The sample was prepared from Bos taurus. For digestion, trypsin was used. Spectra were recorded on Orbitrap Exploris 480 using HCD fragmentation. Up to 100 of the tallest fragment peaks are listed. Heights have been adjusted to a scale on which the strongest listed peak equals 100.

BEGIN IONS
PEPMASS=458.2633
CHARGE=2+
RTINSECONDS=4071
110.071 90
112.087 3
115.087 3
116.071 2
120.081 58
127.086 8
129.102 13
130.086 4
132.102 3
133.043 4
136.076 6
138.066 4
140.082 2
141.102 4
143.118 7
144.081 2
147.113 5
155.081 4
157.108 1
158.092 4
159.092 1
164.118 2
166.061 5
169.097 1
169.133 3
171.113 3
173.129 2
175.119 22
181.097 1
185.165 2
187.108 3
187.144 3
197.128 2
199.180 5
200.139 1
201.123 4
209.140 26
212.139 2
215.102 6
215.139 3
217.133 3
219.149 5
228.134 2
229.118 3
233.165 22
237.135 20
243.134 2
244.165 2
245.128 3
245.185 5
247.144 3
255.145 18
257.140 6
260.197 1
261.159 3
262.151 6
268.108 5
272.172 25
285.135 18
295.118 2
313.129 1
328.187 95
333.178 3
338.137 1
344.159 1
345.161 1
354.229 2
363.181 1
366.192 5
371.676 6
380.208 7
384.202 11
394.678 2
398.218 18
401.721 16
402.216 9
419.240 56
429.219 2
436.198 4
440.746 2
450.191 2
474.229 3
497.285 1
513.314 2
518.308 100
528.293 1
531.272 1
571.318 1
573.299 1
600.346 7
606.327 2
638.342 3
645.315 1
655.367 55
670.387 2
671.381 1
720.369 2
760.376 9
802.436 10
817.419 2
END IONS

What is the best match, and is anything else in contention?
LFHVFPR
ID confidence: 0.99

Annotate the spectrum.
m/z 110.071: imm. H
m/z 112.087: imm. R-NH3
m/z 120.081: imm. F
m/z 157.108: y1-H2O
m/z 158.092: y1-NH3
m/z 175.119: y1
m/z 209.140: int(HV-CO)
m/z 217.133: int(FP-CO)
m/z 219.149: int(VF-CO)
m/z 233.165: a2
m/z 237.135: int(HV)
m/z 245.128: int(FP)
m/z 247.144: int(VF)
m/z 255.145: y2-NH3
m/z 257.140: int(FH-CO)
m/z 261.159: b2
m/z 272.172: y2
m/z 285.135: int(FH)
m/z 328.187: y5++
m/z 380.208: b3-H2O
m/z 384.202: int(FHV)
m/z 398.218: b3
m/z 401.721: y6++
m/z 402.216: y3-NH3
m/z 419.240: y3
m/z 497.285: b4
m/z 518.308: y4
m/z 531.272: int(FHVF)
m/z 638.342: y5-NH3
m/z 655.367: y5
m/z 802.436: y6

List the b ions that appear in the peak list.
b2, b3 and b4.

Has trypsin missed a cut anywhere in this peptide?
It has none.